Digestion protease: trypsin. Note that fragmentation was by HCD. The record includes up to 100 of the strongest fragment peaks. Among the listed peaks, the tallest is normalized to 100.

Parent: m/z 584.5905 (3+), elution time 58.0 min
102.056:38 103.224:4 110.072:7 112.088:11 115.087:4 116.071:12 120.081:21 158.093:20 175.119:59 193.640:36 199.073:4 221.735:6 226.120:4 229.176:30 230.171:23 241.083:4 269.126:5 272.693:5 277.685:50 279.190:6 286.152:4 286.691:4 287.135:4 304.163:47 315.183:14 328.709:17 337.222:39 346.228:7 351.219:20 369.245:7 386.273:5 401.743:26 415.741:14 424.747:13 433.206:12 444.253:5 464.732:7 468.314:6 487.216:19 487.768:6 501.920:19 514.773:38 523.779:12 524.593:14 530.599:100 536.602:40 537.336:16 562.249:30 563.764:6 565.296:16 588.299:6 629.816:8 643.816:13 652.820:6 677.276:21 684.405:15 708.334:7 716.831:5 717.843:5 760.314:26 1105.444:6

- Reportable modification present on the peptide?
  Affirmative: a TMT 6/10/11-plex tag on the N-terminus, phosphorylation on S3 and oxidation on M6.

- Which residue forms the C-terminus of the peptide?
  Arginine (R).

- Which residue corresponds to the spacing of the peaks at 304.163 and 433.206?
  That is a gap of 129.043, so it matches glutamate (E) (residue mass 129.043).

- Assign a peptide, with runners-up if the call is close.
  [+229.1629]-RVS[+79.9663]FEM[+15.9949]DEEER, very high, 99%

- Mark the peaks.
  immonium E 102.06, immonium R-NH3 112.09, immonium F 120.08, y1-NH3 158.09, y1 175.12, b1 2+ 193.64, whole tag 230.17, b3-H3PO4 2+ 277.69, y2-H2O 286.15, y2-NH3 287.14, y2 304.16, b4-H3PO4 2+ 351.22, b1 386.27, b5-H3PO4 2+ 415.74, y3 433.21, b5 2+ 464.73, b2-NH3 468.31, y4 562.25, y5 677.28, y6-CH4SO 760.31

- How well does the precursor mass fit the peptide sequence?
  Error in ppm: +3.4 (calculated m/z 584.5885).

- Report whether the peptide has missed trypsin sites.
  Cleavage was missed after R1, for a total of 1.

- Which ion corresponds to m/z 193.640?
  Peak at m/z 193.640, assigned b1 2+: the first residue (R), charge 2+.